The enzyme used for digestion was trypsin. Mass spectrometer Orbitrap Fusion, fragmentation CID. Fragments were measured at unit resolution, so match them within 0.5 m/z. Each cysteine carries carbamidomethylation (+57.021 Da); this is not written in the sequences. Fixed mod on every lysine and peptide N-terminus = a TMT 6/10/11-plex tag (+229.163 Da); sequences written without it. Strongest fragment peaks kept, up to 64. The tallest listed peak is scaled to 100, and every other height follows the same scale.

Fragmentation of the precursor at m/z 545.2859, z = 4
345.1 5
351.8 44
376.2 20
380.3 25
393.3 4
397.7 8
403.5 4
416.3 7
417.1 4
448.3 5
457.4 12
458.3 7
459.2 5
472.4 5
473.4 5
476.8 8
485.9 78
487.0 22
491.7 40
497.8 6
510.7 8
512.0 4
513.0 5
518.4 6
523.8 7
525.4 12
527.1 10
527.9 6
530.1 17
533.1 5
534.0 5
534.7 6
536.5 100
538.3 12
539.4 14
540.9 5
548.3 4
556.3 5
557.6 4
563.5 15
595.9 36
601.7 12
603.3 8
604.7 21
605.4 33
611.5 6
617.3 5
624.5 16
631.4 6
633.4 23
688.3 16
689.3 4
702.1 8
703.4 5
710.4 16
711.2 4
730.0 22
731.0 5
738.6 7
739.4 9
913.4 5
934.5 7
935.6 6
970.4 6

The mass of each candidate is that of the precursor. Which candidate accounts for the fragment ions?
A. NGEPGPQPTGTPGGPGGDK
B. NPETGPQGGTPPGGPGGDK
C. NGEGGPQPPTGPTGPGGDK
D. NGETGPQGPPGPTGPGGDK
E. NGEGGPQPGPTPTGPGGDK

D = NGETGPQGPPGPTGPGGDK.

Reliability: secure
Peak labels: 376.2 [y1], 548.3 [y3], 605.4 [y4], 351.8 [y5^2], 380.3 [y6^2], 556.3 [y10^2], 604.7 [y11^2], 633.4 [y12^2], 530.1 [b3], 631.4 [b4], 688.3 [b5], 913.4 [b7], 457.4 [b7^2], 970.4 [b8], 485.9 [b8^2], 710.4 [b13^2], 595.9 [y11-H2O^2], 624.5 [y12-H2O^2], 525.4 [b9-H2O^2], 730.0 [b14-H2O^2], 689.3 [b5 isotope]